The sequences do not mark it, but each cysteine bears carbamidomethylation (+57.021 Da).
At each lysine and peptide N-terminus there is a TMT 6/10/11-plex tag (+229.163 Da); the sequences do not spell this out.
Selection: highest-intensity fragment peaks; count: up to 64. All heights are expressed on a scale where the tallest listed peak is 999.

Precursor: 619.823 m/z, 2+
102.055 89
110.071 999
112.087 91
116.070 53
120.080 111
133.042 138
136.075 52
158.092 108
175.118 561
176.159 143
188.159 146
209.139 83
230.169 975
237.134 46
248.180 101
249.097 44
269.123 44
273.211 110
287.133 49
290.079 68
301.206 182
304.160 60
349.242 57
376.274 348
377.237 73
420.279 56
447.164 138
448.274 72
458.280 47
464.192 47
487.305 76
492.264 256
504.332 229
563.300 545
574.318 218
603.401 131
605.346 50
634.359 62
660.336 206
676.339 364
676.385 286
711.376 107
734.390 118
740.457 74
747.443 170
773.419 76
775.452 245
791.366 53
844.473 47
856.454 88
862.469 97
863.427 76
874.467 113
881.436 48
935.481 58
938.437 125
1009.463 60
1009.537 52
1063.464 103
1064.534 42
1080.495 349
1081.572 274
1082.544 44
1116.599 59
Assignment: AFDLVCER - almost certain, 99%
Molecular formula: C51[13C]4H88N13[15N]O16S | Cleavages seen: 7 of 7 | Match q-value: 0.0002 | Protein match: Cytosolic purine 5'-nucleotidase (NEMVEDRAFT_v1g179376, A7RLG5) | Taxon: Nematostella vectensis
Explained peaks: 175.118 is y1 | 304.160 is y2 | 464.192 is y3 | 676.339 is y5 | 791.366 is y6 | 938.437 is y7 | 301.206 is b1 | 448.274 is b2 | 563.300 is b3 | 676.385 is b4 | 775.452 is b5 | 935.481 is b6 | 158.092 is y1-NH3 | 287.133 is y2-NH3 | 447.164 is y3-NH3 | 273.211 is a1 | 420.279 is a2 | 102.055 is imm. E | 112.087 is imm. R-NH3 | 120.080 is imm. F | 133.042 is imm. C(cam) | 230.169 is intact tag

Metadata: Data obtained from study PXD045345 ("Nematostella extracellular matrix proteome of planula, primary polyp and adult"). The sample derives from Nematostella vectensis. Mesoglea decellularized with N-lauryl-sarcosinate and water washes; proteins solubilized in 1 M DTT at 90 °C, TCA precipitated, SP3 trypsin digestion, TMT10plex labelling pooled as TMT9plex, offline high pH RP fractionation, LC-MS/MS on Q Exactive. The sample: material: decellularized mesoglea (extracellular matrix). Proteolytic enzyme: trypsin. The mass spectrometer used for acquisition was Q Exactive.